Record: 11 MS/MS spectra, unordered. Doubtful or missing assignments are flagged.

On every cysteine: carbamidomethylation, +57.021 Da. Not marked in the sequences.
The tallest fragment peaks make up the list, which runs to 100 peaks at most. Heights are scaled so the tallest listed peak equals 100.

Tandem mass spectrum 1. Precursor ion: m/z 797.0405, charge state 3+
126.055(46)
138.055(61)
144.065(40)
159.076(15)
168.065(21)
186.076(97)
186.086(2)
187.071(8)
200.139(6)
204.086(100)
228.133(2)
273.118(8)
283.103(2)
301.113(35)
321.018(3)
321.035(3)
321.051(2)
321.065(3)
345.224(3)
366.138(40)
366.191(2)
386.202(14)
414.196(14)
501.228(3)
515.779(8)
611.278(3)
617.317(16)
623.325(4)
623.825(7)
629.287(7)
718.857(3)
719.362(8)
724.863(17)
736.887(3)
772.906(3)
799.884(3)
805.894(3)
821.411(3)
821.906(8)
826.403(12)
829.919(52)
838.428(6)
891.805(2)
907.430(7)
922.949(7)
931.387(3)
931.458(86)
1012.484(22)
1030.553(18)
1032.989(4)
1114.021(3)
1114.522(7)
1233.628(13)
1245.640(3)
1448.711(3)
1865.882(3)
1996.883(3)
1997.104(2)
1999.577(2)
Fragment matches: [(345.224, "y3 +GLR"), (1030.553, "y9"), (515.779, "y9++"), (1245.640, "y11 +SQ"), (623.325, "y11++"), (736.887, "y13++ +NI"), (187.071, "b2 +DA"), (301.113, "b3 +N"), (414.196, "b4 +I"), (501.228, "b5 +S"), (629.287, "b6 +Q"), (283.103, "b3-H2O"), (611.278, "b6-H2O"), (159.076, "a2"), (273.118, "a3"), (386.202, "a4"), (138.055, "oxonium HexNAc fragment"), (144.065, "oxonium HexNAc fragment"), (168.065, "oxonium HexNAc-2H2O"), (186.076, "oxonium HexNAc-H2O"), (204.086, "oxonium HexNAc"), (366.138, "oxonium HexHexNAc"), (829.919, "Y0++"), (931.458, "Y1++"), (1032.989, "Y2++"), (1114.021, "Y3++"), (186.086, "internal AN"), (200.139, "internal NI-CO"), (228.133, "internal NI"), (1114.522, "Y3++ isotope")]
First choice: DAN(HexNAc2Hex2)ISQPETTKEGLR
Reliability: fairly high, 90%
Mods: an N-glycan of composition HexNAc2Hex2 on N3
Elemental formula: C96H161N23O47
Mass error: +3.4 ppm
From protein: Apolipoprotein F (APOF, Q13790)
Measured neutral mass: 2388.100 Da

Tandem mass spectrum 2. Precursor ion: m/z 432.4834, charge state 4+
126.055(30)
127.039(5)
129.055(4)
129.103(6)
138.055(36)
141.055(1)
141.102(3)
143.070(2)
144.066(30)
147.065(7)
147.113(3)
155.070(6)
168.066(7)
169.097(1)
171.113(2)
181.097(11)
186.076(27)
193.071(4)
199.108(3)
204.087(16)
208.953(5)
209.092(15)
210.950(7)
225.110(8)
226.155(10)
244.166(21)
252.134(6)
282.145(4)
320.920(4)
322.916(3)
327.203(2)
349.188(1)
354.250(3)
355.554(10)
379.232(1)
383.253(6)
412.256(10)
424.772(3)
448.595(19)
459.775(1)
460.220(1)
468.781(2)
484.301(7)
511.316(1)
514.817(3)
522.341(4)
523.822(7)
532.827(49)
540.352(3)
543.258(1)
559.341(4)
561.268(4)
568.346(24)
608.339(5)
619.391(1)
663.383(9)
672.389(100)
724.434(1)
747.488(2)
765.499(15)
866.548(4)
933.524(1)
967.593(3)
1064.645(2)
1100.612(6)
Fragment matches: no assignments
First choice: no peptide assigned
Measured neutral mass: 1725.904 Da

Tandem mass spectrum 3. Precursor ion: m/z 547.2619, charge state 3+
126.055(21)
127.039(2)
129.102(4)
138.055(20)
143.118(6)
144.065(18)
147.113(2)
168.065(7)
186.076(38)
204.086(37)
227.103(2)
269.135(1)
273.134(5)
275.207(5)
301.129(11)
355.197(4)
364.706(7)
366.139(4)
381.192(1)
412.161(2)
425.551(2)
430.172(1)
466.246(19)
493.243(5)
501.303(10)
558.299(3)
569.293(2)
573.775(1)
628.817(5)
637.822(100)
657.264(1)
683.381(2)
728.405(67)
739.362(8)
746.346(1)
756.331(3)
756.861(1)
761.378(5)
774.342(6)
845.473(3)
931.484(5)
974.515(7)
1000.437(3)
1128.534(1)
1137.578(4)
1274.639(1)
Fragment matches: [(147.113, "y1 +K"), (275.207, "y2 +K"), (501.303, "y4 +PE"), (845.473, "y8"), (974.515, "y9 +E"), (1137.578, "y10 +Y"), (569.293, "y10++"), (301.129, "b2 +HY"), (430.172, "b3 +E"), (774.342, "b7"), (1000.437, "b9 +PE"), (1128.534, "b10 +K"), (129.102, "y1-H2O"), (412.161, "b3-H2O"), (657.264, "b6-H2O"), (756.331, "b7-H2O"), (273.134, "a2"), (746.346, "a7"), (138.055, "oxonium HexNAc fragment"), (144.065, "oxonium HexNAc fragment"), (168.065, "oxonium HexNAc-2H2O"), (186.076, "oxonium HexNAc-H2O"), (204.086, "oxonium HexNAc"), (366.139, "oxonium HexHexNAc"), (425.551, "Y0+++"), (493.243, "Y1+++"), (637.822, "Y0++"), (739.362, "Y1++"), (1274.639, "Y0"), (227.103, "internal PE"), (355.197, "internal PEK")]
First choice: HYEGSTVPEKK, carrying O-linked sugar of composition HexNAc1Hex1 (+365.132 Da) at an undetermined site
Reliability: fairly high, 90%
Measured neutral mass: 1638.764 Da

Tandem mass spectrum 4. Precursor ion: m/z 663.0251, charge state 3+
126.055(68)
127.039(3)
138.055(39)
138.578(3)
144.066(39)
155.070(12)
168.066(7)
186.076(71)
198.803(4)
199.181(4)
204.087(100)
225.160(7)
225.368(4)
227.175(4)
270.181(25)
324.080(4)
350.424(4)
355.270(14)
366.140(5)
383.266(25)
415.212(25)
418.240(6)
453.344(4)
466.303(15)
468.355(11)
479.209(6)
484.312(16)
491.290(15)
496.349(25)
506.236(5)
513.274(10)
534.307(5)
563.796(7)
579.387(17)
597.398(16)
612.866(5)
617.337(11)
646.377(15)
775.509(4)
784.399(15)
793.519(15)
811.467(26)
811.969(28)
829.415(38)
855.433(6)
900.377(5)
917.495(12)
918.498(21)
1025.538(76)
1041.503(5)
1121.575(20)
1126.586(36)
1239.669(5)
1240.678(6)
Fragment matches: [(418.240, "y4"), (617.337, "y6 +AQ"), (829.415, "y8 +PD"), (415.212, "y8++"), (1025.538, "y10 +PV"), (513.274, "y10++"), (1126.586, "y11 +T"), (563.796, "y11++"), (1239.669, "y12 +I"), (270.181, "b3 +LGV"), (383.266, "b4 +L"), (496.349, "b5 +I"), (597.398, "b6 +T"), (793.519, "b8 +PV"), (579.387, "b6-H2O"), (775.509, "b8-H2O"), (355.270, "a4"), (468.355, "a5"), (138.055, "oxonium HexNAc fragment"), (144.066, "oxonium HexNAc fragment"), (168.066, "oxonium HexNAc-2H2O"), (186.076, "oxonium HexNAc-H2O"), (204.087, "oxonium HexNAc"), (366.140, "oxonium HexHexNAc"), (811.467, "Y0++"), (199.181, "internal LI-CO"), (227.175, "internal LI"), (811.969, "Y0++ isotope"), (1240.678, "y12 isotope")]
First choice: LGVLITPVPDAQAATR with O-linked sugar of composition HexNAc1Hex1 (+365.132 Da) (unlocalised)
Reliability: fairly high, 90%
Measured neutral mass: 1986.053 Da

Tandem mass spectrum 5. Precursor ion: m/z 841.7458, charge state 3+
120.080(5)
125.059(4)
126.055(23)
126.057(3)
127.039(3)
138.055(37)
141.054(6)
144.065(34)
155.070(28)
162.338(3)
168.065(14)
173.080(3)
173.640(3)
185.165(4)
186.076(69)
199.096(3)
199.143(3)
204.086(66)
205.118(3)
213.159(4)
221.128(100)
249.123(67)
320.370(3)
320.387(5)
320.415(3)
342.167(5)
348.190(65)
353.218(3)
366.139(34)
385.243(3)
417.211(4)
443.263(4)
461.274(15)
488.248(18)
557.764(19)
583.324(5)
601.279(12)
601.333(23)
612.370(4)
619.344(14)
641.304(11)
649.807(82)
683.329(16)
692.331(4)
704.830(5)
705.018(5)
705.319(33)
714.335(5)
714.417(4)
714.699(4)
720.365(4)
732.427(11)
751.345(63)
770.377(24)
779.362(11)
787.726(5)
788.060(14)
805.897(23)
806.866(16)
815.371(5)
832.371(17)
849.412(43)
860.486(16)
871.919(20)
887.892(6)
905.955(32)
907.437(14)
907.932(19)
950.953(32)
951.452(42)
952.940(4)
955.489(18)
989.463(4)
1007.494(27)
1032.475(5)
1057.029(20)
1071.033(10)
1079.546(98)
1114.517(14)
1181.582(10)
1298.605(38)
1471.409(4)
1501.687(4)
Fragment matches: [(692.331, "y6"), (779.362, "y7 +S"), (1114.517, "y10 +PTH"), (557.764, "y10++"), (601.279, "y11++ +S"), (1298.605, "y12 +P"), (649.807, "y12++"), (770.377, "y14++ +LQ"), (805.897, "y15++ +A"), (849.412, "y16++ +S"), (905.955, "y17++ +L"), (955.489, "y18++ +V"), (249.123, "b2 +TF"), (348.190, "b3 +V"), (461.274, "b4 +L"), (619.344, "b6 +SA"), (732.427, "b7 +L"), (860.486, "b8 +Q"), (704.830, "y13-H2O++"), (705.319, "y13-NH3++"), (443.263, "b4-H2O"), (601.333, "b6-H2O"), (714.417, "b7-H2O"), (221.128, "a2"), (138.055, "oxonium HexNAc fragment"), (144.065, "oxonium HexNAc fragment"), (168.065, "oxonium HexNAc-2H2O"), (186.076, "oxonium HexNAc-H2O"), (204.086, "oxonium HexNAc"), (366.139, "oxonium HexHexNAc"), (787.726, "Y1+++"), (1079.546, "Y0++"), (185.165, "internal VL-CO"), (213.159, "internal VL"), (385.243, "internal LSAL"), (120.080, "immonium F")]
First choice: TFVLSALQPSPTHSSSNTQR, carrying O-linked sugar of composition HexNAc1Hex1 (+365.132 Da) at an undetermined site
Reliability: fairly high, 90%
Measured neutral mass: 2522.216 Da

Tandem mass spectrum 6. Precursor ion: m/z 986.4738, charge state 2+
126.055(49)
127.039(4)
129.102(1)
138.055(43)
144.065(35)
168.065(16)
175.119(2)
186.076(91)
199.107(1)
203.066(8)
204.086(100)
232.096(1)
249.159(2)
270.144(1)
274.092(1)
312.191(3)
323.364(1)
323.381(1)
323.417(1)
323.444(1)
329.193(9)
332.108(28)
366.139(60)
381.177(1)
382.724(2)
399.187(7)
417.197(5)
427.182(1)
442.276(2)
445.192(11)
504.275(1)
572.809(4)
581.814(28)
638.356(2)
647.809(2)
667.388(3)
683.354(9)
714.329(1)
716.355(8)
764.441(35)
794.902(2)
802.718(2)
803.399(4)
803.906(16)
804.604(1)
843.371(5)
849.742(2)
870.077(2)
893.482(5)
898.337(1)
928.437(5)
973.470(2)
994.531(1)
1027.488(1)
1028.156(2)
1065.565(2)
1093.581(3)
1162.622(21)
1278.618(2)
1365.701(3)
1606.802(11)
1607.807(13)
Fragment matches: [(175.119, "y1 +R"), (329.193, "y3 +PG"), (442.276, "y4 +L"), (667.388, "y6 +PQ"), (764.441, "y7 +P"), (382.724, "y7++"), (893.482, "y8 +E"), (994.531, "y9 +T"), (1065.565, "y10 +A"), (1162.622, "y11 +P"), (581.814, "y11++"), (638.356, "y12++ +I"), (203.066, "b2 +SD"), (332.108, "b3 +E"), (445.192, "b4 +I"), (714.329, "b7 +PAT"), (843.371, "b8 +E"), (1278.618, "b12"), (572.809, "y11-H2O++"), (427.182, "b4-H2O"), (417.197, "a4"), (138.055, "oxonium HexNAc fragment"), (144.065, "oxonium HexNAc fragment"), (168.065, "oxonium HexNAc-2H2O"), (186.076, "oxonium HexNAc-H2O"), (204.086, "oxonium HexNAc"), (366.139, "oxonium HexHexNAc"), (803.906, "Y0++"), (1606.802, "Y0"), (270.144, "internal PAT"), (399.187, "internal PATE"), (1607.807, "Y0 isotope")]
First choice: SDEIPATEPPQLPGR + O-linked sugar of composition HexNAc1Hex1 (+365.132 Da) (site open)
Reliability: fairly high, 90%
Measured neutral mass: 1970.933 Da

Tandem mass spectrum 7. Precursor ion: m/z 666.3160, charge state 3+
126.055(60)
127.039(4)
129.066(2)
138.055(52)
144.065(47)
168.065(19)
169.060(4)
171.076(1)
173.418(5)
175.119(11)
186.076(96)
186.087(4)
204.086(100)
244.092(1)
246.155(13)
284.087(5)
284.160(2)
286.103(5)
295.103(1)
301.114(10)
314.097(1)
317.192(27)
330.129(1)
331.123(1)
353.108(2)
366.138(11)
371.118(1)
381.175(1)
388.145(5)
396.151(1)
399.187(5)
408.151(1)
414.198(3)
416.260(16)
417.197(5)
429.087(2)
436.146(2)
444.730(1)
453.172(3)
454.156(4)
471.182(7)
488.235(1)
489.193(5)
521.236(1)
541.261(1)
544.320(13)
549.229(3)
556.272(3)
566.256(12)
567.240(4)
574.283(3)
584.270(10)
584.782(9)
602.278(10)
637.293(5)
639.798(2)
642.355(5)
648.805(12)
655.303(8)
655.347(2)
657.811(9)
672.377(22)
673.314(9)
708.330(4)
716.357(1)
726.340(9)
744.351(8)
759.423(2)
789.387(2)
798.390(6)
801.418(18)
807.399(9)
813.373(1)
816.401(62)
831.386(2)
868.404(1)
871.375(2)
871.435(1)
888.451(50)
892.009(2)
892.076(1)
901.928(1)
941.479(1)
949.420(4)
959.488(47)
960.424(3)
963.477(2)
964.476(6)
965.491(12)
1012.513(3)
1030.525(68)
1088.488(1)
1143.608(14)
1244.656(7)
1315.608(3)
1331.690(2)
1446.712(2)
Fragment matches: [(175.119, "y1 +R"), (246.155, "y2 +A"), (317.192, "y3 +A"), (416.260, "y4 +V"), (544.320, "y5 +Q"), (672.377, "y6 +Q"), (801.418, "y7 +E"), (888.451, "y8 +S"), (444.730, "y8++"), (959.488, "y9 +A"), (1030.525, "y10 +A"), (1143.608, "y11 +I"), (1244.656, "y12 +T"), (1331.690, "y13 +S"), (1446.712, "y14 +D"), (186.087, "b2 +GQ"), (301.114, "b3 +D"), (388.145, "b4 +S"), (489.193, "b5 +T"), (602.278, "b6 +I"), (673.314, "b7 +A"), (744.351, "b8 +A"), (831.386, "b9 +S"), (960.424, "b10 +E"), (1088.488, "b11 +Q"), (1315.608, "b13 +QV"), (655.347, "y6-NH3"), (941.479, "y9-H2O"), (1012.513, "y10-H2O"), (169.060, "b2-NH3"), (284.087, "b3-NH3"), (371.118, "b4-NH3"), (471.182, "b5-H2O"), (584.270, "b6-H2O"), (655.303, "b7-H2O"), (726.340, "b8-H2O"), (813.373, "b9-H2O"), (574.283, "a6"), (716.357, "a8"), (138.055, "oxonium HexNAc fragment"), (144.065, "oxonium HexNAc fragment"), (168.065, "oxonium HexNAc-2H2O"), (186.076, "oxonium HexNAc-H2O"), (204.086, "oxonium HexNAc"), (366.138, "oxonium HexHexNAc"), (816.401, "Y0++"), (244.092, "internal QD"), (331.123, "internal QDS"), (417.197, "internal DSTI")]
First choice: GQDSTIAASEQQVAAR with O-linked sugar of composition HexNAc1Hex1 (+365.132 Da); the site is not settled
Reliability: fairly high, 90%
Measured neutral mass: 1995.926 Da

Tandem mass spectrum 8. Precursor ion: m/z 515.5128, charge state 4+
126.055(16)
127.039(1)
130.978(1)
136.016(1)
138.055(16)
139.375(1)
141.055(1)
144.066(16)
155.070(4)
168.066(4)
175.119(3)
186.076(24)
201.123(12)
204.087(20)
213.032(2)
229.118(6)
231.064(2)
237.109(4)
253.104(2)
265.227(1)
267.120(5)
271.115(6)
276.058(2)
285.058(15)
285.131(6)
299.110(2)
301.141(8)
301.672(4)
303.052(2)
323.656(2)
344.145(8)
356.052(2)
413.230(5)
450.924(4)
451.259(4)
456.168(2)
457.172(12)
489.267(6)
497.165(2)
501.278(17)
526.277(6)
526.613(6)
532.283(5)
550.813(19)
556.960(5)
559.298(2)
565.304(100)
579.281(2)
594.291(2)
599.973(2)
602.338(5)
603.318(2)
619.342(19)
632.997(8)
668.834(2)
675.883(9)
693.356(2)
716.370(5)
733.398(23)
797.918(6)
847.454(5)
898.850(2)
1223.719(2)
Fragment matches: [(175.119, "y1 +R"), (602.338, "y5"), (301.672, "y5++"), (501.278, "y10++"), (550.813, "y11++ +V"), (619.342, "y12++ +H"), (413.230, "y12+++"), (675.883, "y13++ +L"), (450.924, "y13+++"), (733.398, "y14++ +D"), (489.267, "y14+++"), (797.918, "y15++ +E"), (532.283, "y15+++"), (229.118, "b2 +VE"), (344.145, "b3 +D"), (594.291, "b5 +LH"), (693.356, "b6 +V"), (201.123, "a2"), (138.055, "oxonium HexNAc fragment"), (144.066, "oxonium HexNAc fragment"), (168.066, "oxonium HexNAc-2H2O"), (186.076, "oxonium HexNAc-H2O"), (204.087, "oxonium HexNAc"), (565.304, "Y0+++"), (632.997, "Y1+++"), (847.454, "Y0++"), (451.259, "y13+++ isotope")]
First choice: VEDLHVGATVAPSSRR + O-linked sugar of composition HexNAc1Hex1 (+365.132 Da) (site open)
Reliability: fairly high, 90%
Measured neutral mass: 2058.022 Da

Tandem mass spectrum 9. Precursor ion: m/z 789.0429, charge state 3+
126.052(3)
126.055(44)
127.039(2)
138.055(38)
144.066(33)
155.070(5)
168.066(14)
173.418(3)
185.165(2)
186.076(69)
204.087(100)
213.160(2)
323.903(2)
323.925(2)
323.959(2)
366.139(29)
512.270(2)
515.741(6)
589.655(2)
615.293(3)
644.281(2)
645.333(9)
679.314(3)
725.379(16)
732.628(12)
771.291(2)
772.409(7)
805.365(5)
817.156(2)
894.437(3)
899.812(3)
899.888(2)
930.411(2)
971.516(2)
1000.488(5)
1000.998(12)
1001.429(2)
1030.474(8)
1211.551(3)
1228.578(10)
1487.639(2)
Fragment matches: no assignments
First choice: unidentified
Measured neutral mass: 2364.107 Da

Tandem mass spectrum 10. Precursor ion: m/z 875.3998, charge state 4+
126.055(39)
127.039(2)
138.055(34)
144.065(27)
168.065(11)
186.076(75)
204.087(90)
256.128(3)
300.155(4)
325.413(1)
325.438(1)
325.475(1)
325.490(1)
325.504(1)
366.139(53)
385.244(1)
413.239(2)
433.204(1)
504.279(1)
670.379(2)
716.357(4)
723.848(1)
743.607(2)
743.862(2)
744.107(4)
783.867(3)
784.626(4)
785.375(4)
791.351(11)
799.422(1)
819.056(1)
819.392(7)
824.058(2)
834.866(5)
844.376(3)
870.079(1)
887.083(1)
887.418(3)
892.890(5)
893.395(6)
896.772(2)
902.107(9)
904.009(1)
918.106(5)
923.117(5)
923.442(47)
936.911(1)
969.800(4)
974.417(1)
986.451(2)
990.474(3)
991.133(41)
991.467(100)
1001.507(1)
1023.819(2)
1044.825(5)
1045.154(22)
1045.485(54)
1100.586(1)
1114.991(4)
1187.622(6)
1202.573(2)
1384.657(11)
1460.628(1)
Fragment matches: no assignments
First choice: no reliable match
Measured neutral mass: 3497.570 Da

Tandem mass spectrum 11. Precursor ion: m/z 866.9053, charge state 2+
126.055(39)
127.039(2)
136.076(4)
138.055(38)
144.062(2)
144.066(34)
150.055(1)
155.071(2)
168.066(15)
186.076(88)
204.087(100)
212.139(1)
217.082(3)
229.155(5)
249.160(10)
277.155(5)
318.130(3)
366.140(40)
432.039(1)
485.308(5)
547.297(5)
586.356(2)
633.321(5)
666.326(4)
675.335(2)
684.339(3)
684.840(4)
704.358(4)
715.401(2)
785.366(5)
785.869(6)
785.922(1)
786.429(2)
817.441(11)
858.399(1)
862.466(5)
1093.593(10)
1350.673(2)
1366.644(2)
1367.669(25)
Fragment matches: [(485.308, "y5"), (586.356, "y6 +T"), (715.401, "y7 +E"), (862.466, "y8 +F"), (217.082, "b2 +SE"), (318.130, "b3 +T"), (138.055, "oxonium HexNAc fragment"), (144.066, "oxonium HexNAc fragment"), (168.066, "oxonium HexNAc-2H2O"), (186.076, "oxonium HexNAc-H2O"), (204.087, "oxonium HexNAc"), (366.140, "oxonium HexHexNAc"), (684.339, "Y0++"), (1367.669, "Y0"), (684.840, "Y0++ isotope")]
First choice: SETSTFETPLGAK, carrying O-linked sugar of composition HexNAc1Hex1 (+365.132 Da) at an undetermined site
Reliability: fairly high, 90%
Measured neutral mass: 1731.796 Da

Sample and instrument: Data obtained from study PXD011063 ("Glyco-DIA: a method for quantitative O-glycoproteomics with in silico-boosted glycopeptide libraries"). Sample from Homo sapiens. Method development for quantitative O-glycoproteomics using data-independent acquisition with a spectral library of core1 O-glycopeptides built from cell lines and human serum. Experimental condition: material: serum; depletion: top 12 abundant proteins depleted; extract: Jacalin lectin enrichment (T/Tn glycopeptides), high-pH fractionated. Digest: trypsin. Mass spectrometer Orbitrap Fusion, fragmentation HCD.